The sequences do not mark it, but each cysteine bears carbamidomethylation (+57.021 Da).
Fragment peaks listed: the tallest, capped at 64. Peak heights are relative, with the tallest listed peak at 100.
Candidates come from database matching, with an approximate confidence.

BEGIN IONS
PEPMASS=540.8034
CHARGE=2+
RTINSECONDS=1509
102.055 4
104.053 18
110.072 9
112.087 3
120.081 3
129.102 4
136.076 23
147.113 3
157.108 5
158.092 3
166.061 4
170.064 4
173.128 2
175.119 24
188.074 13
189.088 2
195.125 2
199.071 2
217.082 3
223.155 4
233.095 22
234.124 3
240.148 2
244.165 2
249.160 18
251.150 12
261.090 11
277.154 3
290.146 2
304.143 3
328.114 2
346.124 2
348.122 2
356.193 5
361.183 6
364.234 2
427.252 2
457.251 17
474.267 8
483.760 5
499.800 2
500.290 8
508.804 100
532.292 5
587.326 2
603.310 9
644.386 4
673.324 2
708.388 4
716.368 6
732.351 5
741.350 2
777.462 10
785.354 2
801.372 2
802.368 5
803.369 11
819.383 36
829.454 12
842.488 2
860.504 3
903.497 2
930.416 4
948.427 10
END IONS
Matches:
  LHLEGQQVR via the M+1 peak	0.80
  another sequence or form	0.20
Neutral mass: 1079.592 Da (M+1 peak)
Interpreted peaks: y1 = 175.119, y5 = 587.326, y6 = 716.368, y7 = 829.454, y8++ = 483.760, b2 = 251.150, b3 = 364.234, y1-H2O = 157.108, y1-NH3 = 158.092, b5-H2O = 532.292, a2 = 223.155, imm(E) = 102.055, imm(H) = 110.072, imm(R-NH3) = 112.087

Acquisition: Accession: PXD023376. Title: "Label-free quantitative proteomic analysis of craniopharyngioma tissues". Sample: Homo sapiens. Sample details: material: tumor tissue; clinical group: adamantinomatous craniopharyngioma. Proteins were subjected to digestion with trypsin. Mass spectrometer Q Exactive Plus, fragmentation HCD.